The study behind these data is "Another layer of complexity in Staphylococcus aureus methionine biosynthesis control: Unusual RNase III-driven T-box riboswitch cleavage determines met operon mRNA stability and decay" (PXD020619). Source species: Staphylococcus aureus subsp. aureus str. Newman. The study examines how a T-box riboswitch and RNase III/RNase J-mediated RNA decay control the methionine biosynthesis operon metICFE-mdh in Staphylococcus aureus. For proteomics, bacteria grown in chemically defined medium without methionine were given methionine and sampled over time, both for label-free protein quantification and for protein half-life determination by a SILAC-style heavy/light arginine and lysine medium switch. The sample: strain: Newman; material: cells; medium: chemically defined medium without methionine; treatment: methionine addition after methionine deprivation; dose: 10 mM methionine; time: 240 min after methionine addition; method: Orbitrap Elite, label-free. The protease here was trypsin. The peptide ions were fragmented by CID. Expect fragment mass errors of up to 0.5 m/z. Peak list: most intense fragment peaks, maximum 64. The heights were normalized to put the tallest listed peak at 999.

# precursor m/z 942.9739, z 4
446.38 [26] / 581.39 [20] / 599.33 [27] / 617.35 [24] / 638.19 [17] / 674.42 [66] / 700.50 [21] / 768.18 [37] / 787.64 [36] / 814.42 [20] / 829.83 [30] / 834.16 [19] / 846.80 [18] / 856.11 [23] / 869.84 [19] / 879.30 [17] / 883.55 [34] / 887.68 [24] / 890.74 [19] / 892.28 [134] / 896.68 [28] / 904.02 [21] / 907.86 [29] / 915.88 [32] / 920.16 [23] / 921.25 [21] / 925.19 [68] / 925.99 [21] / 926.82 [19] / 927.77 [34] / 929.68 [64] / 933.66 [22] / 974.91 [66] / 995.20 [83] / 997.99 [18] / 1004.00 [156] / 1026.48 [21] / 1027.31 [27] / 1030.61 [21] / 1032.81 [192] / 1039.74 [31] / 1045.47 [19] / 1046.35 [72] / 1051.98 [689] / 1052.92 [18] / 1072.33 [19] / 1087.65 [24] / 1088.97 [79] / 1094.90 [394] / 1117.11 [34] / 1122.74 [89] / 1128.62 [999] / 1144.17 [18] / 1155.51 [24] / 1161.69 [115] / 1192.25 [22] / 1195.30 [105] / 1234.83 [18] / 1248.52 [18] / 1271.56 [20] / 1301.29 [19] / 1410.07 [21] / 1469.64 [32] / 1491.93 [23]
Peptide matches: {"GETVTEGSSSNAYAIKDGVIYTHPINNYILN[Deamidated]GITR": 0.95}
PTMs: deamidation on N31; Elemental formula: C165H258N44O57; Mass error: +0.6 ppm; Source protein: D-alanine aminotransferase (dat, P63511); Species: Staphylococcus aureus; Neutral mass: 3767.866 Da; Residues whose order the peaks leave open: G1-E2, T3-V4, G7-S8, S9-K16, G18-T22, H23-Y28, I29-N31, G32-R35
Annotated peaks:
446.38 [26] (y4) / 581.39 [20] (n/a) / 599.33 [27] (b6-H2O) / 617.35 [24] (b6) / 638.19 [17] (n/a) / 674.42 [66] (n/a) / 700.50 [21] (n/a) / 768.18 [37] (n/a) / 787.64 [36] (y7) / 814.42 [20] (n/a) / 829.83 [30] (n/a) / 834.16 [19] (n/a) / 846.80 [18] (n/a) / 856.11 [23] (b17 2+) / 869.84 [19] (n/a) / 879.30 [17] (n/a) / 883.55 [34] (n/a) / 887.68 [24] (n/a) / 890.74 [19] (n/a) / 892.28 [134] (n/a) / 896.68 [28] (n/a) / 904.02 [21] (n/a) / 907.86 [29] (n/a) / 915.88 [32] (n/a) / 920.16 [23] (n/a) / 921.25 [21] (n/a) / 925.19 [68] (n/a) / 925.99 [21] (n/a) / 926.82 [19] (n/a) / 927.77 [34] (n/a) / 929.68 [64] (n/a) / 933.66 [22] (y8-NH3) / 974.91 [66] (n/a) / 995.20 [83] (b28 3+) / 997.99 [18] (n/a) / 1004.00 [156] (y27 3+) / 1026.48 [21] (n/a) / 1027.31 [27] (n/a) / 1030.61 [21] (n/a) / 1032.81 [192] (y28 3+ or b29 3+) / 1039.74 [31] (n/a) / 1045.47 [19] (n/a) / 1046.35 [72] (n/a) / 1051.98 [689] (y29 3+) / 1052.92 [18] (n/a) / 1072.33 [19] (n/a) / 1087.65 [24] (y19 2+) / 1088.97 [79] (n/a) / 1094.90 [394] (y30 3+) / 1117.11 [34] (n/a) / 1122.74 [89] (b22 2+) / 1128.62 [999] (y31 3+) / 1144.17 [18] (n/a) / 1155.51 [24] (n/a) / 1161.69 [115] (y10-NH3 or y32 3+) / 1192.25 [22] (n/a) / 1195.30 [105] (y33 3+) / 1234.83 [18] (n/a) / 1248.52 [18] (n/a) / 1271.56 [20] (n/a) / 1301.29 [19] (n/a) / 1410.07 [21] (n/a) / 1469.64 [32] (n/a) / 1491.93 [23] (b28 2+)